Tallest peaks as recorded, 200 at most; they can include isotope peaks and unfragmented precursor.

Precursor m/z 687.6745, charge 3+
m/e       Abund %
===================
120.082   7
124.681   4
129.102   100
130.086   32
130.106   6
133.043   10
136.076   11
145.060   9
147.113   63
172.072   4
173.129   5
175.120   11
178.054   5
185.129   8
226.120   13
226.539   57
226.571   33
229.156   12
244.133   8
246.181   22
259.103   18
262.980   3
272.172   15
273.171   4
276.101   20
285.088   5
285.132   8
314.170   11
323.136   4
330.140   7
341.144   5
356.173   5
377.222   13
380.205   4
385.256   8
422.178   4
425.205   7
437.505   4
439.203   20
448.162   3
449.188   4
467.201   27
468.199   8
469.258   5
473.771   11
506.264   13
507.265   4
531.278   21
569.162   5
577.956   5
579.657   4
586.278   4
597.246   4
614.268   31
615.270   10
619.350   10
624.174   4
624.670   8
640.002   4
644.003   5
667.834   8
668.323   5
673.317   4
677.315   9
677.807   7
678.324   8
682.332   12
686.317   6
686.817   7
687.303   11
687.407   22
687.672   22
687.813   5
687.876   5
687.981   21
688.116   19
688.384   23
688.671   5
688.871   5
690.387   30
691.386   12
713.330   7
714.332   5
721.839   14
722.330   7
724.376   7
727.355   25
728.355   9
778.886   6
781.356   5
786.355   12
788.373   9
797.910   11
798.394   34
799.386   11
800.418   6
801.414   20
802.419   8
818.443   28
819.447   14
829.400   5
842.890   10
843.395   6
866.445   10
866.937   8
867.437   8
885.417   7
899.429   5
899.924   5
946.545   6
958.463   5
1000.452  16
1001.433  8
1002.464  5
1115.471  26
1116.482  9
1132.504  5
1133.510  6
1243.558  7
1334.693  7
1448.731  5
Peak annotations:
  147.113 y1 +K
  246.181 y2 +V
  377.222 y3 +M
  506.264 y4 +E
  619.350 y5 +I
  690.387 y6 +A
  818.443 y7 +Q
  946.545 y8 +K
  473.771 y8 2+
  531.278 y9 2+ +D
  667.834 y12 2+ +ASD
  724.376 y13 2+ +L
  797.910 y14 2+ +F
  866.445 y15 2+ +H
  145.060 b2 +SG
  259.103 b3 +N
  330.140 b4 +A
  467.201 b5 +H
  614.268 b6 +F
  727.355 b7 +L
  798.394 b8 +A
  885.417 b9 +S
  1000.452 b10 +D
  1115.471 b11 +D
  1243.558 b12 +K
  721.839 b14 2+ +QA
  842.890 b16 2+ +IE
  129.102 y1-H2O
  130.086 y1-NH3
  229.156 y2-NH3
  800.418 y7-H2O
  801.414 y7-NH3
  449.188 b5-H2O
  597.246 b6-NH3
  781.356 b8-NH3
  677.315 b13-H2O 2+
  677.807 b13-NH3 2+
  713.330 b14-NH3 2+
  899.429 b17-H2O 2+
  439.203 a5
  687.672 parent 3+
  172.072 GN internal
  185.129 LA internal
  285.132 HF internal
  314.170 AIE internal
  356.173 AHF internal
  469.258 AHFL internal
  120.082 imm. F
  130.106 y1-H2O isotope
  507.265 y4 isotope
  615.270 b6 isotope
  691.386 y6 isotope
  728.355 b7 isotope
  802.419 y7-NH3 isotope
  819.447 y7 isotope
  843.395 b16 2+ isotope
  899.924 b17-H2O 2+ isotope
  1116.482 b11 isotope
Peptide candidates:
- SGNAHFLASDDKQAIEMVK	confident, 99%
Monoisotopic mass: 2059.9997 Da | Bond coverage: 17 of 18 | Source protein: Methylmalonyl-CoA carboxyltransferase (CBS1_05640, A0AAE5XBQ1) | Location: 223-241 | Organism: Fervidobacterium changbaicum | Neutral mass: 2060.002 Da

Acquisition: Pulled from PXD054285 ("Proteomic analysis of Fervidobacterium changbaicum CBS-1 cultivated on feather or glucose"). In terms of species, the sample is from Fervidobacterium changbaicum. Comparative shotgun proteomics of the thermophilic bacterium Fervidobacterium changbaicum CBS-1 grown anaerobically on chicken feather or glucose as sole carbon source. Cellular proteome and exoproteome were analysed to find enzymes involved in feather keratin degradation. The proteins had been digested by trypsin. The experiment used Orbitrap Exploris 480 as its mass spectrometer.